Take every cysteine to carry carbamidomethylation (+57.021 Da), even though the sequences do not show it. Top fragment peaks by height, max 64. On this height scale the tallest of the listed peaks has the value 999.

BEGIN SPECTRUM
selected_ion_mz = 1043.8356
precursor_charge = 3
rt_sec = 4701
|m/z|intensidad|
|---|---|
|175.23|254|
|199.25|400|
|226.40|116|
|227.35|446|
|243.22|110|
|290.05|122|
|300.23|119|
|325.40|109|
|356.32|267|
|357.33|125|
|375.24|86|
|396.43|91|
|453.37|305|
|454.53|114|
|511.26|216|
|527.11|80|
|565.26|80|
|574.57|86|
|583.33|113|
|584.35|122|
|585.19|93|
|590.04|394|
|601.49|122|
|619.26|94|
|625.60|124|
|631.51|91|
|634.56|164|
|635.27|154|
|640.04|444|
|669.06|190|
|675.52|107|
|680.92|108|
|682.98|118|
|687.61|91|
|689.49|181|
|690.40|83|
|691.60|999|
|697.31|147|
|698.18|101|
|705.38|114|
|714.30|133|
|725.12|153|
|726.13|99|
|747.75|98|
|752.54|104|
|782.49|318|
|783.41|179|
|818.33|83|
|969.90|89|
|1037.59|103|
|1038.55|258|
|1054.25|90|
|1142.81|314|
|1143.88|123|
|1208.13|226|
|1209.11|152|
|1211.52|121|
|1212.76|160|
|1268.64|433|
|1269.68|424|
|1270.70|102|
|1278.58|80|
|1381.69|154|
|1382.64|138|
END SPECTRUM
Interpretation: LLEMNLMHAPQVADAILGNQMFTHYDR picked at isotope +1
Chance of being right: 85%
Other contenders: none close
Modified residues: none | Explained intensity: 63% | Bonds covered: 18 of 26 | Residues whose order the peaks leave open: M4-N5, H8-A9, P10-Q11, N19-T23
Fragment matches:
175.23 y1
199.25 a2
227.35 b2
290.05 y2
356.32 b3
453.37 y3
454.53 y3+i
527.11 b9^2
583.33 b5-H2O
584.35 b5-NH3
590.04 y4
601.49 b5
640.04 b11^2
689.49 b12^2
691.60 y5 or y11^2
714.30 b6
725.12 b13^2
782.49 b14^2
818.33 b15^2
1038.55 y18^2
1142.81 y20^2
1208.13 y21^2
1211.52 y9
1268.64 y10
1269.68 y10+i
1278.58 b11
1381.69 y11
1382.64 y11+i

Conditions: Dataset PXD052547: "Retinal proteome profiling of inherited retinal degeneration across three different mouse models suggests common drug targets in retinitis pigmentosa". Source organism: Mus musculus. The study profiles the retinal proteome of three inherited retinal degeneration mouse models (rd10, RhoP23H/WT and Rpe65 knockout) against age- and sex-matched wild-type mice to find shared disease pathways and drug targets in retinitis pigmentosa. Cohorts were raised at two institutions and measured in three facilities with data-dependent or data-independent acquisition. The runs here are P23H heterozygous retinas from one data-dependent acquisition cohort. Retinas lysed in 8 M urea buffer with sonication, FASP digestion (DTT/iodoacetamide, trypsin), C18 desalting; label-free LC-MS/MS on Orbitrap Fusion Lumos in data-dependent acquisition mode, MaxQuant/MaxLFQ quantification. Recorded for this sample: material: retina; genotype: RhoP23H/WT heterozygous; health: retinitis pigmentosa model (autosomal dominant). The enzyme used for digestion was trypsin. Recorded with HCD fragmentation (instrument: Orbitrap Fusion Lumos). Fragments were measured at unit resolution, so match them within 0.5 m/z.